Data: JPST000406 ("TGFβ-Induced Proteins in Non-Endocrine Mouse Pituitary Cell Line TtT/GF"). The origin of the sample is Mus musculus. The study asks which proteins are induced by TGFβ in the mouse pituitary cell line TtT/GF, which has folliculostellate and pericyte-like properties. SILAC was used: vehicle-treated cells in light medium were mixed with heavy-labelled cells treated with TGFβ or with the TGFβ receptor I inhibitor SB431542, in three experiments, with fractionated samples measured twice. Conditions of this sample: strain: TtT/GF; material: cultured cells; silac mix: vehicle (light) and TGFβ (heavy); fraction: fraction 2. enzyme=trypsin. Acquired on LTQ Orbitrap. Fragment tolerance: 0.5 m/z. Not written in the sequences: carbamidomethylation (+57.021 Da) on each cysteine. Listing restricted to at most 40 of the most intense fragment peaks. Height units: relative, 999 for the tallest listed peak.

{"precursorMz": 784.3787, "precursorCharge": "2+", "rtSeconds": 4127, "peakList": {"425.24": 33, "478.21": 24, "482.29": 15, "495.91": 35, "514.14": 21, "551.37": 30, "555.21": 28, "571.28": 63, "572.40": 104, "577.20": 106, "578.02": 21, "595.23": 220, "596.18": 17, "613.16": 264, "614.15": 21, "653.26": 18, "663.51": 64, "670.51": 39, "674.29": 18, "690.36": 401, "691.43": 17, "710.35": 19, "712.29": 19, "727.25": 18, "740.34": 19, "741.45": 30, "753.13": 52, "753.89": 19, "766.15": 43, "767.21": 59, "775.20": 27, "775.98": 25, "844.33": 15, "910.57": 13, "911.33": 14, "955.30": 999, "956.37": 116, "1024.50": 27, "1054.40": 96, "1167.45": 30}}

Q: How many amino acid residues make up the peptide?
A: Residue count: 14.

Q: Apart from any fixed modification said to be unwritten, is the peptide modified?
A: Yes, it bears a heavy SILAC label on R14.

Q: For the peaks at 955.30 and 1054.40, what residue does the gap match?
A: The residue matching the gap of 99.10 is valine (V), residue mass 99.07.

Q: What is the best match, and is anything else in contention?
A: TSPDLVPMGDWTSR[Label:13C(6)]
How sure: almost certain, 99%

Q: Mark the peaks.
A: y4 = 555.21, y6 = 727.25, y8 = 955.30, y8^2 = 478.21, y9 = 1054.40, y10 = 1167.45, y12^2 = 690.36, b5 = 514.14, b6 = 613.16, b6-H2O = 595.23, parent-H2O^2 = 775.20, b6-H2O+i = 596.18, b6+i = 614.15, y8+i = 956.37

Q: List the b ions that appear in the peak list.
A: b5 and b6.